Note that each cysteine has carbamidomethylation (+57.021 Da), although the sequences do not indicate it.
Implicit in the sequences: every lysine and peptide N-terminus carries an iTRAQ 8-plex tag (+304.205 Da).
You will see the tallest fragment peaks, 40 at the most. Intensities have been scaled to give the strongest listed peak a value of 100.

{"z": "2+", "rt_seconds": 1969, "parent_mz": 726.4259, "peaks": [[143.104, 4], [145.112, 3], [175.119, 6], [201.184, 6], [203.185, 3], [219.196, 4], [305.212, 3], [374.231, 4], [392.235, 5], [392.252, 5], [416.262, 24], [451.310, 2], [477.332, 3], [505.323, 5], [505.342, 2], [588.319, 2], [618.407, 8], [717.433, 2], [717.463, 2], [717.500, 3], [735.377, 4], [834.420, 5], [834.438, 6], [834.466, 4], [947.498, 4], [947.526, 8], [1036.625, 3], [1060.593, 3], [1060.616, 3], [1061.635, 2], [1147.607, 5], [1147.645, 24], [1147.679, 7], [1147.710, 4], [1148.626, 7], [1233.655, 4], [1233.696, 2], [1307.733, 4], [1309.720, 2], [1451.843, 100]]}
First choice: SLIVFGDGLAR, secure, 99%
Mods: only the fixed ones; Molecular formula: C59[13C]7H110N17[15N]O18; Theoretical neutral mass: 1450.8451 Da; Error: -5.4 ppm; Explained intensity: 61%; Observed mass: 1450.837 Da
Peak identities:
175.119: y1+
305.212: whole tag
392.252: b1+
416.262: y4+
477.332: a2+
505.323: b2+
588.319: y6+
618.407: b3+
717.433: precursor-H2O++
735.377: y7+
834.438: y8+
947.526: y9+
1060.616: y10+
1451.843: precursor+

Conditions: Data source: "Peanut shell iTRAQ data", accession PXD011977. The sample material stems from Arachis hypogaea. Conditions of this sample: run type: fraction series; material: shell; extract: high-pH reversed-phase peptide fraction; itraq channels: mixed treatment conditions. Protein digestion was performed with trypsin. MS instrument: TripleTOF 5600.